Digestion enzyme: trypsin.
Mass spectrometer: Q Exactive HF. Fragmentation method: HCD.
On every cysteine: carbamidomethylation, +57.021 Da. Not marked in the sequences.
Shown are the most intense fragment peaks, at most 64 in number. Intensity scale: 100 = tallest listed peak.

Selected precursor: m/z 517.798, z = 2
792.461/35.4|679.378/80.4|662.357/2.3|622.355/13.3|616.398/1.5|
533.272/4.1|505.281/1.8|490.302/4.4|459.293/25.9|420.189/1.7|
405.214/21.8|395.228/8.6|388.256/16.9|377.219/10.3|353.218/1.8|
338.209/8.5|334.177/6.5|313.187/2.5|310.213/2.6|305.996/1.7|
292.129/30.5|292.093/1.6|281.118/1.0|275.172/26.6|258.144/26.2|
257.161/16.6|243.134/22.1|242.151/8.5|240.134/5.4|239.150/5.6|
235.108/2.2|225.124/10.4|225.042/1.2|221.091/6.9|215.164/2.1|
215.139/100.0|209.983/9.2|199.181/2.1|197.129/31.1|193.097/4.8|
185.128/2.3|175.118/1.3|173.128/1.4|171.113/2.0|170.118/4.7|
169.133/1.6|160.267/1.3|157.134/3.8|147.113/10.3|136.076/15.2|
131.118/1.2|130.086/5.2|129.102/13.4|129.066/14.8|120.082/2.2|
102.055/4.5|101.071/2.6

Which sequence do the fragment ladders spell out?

The neutral mass of the precursor (m/z 517.798, 2+) is 1033.581 Da.

From the C-terminus, the y series, with water plus one proton (19.018) as its origin:
y1 147.113: +128.095 = K
y2 275.172: +128.059 = Q
y3 388.256: +113.084 = L/I
y4 459.293: +71.037 = A
y5 622.355: +163.062 = Y
y6 679.378: +57.023 = G
y7 792.461: +113.083 = L/I
Delta mass, final y ion to intact peptide (MH+): 242.13 = a gap that may be E + L/I, or K + N (this step gives no order)

Combined: [242.13 Da]LGYALQK. These steps give only the mass of each gap. I and L are not distinguished.

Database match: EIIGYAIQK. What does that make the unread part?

242.13 = EI (calculated 242.127)
The peptide's calculated mass is 1033.581 Da.

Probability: 99%
Matched peaks: {"a2": 215.139, "y6": 679.378, "y7": 792.461, "internal-GYA": 292.129, "y2": 275.172, "y2-NH3": 258.144, "y4": 459.293, "b2": 243.134, "internal-IGYA": 405.214, "y3": 388.256, "y2-H2O": 257.161, "immonium Y": 136.076, "y1-H2O": 129.102, "y5": 622.355, "b2-H2O": 225.124, "y1": 147.113, "b4-H2O": 395.228, "b3-H2O": 338.209, "internal-IQ": 242.151, "internal-GY": 221.091, "internal-IGY": 334.177, "y1-NH3": 130.086, "internal-GY-CO": 193.097, "a1": 102.055, "internal-AI-CO": 157.134, "immonium Q": 101.071, "internal-AIQ": 313.187, "internal-AI": 185.128, "y6-NH3": 662.357, "internal-YA": 235.108, "internal-IG": 171.113}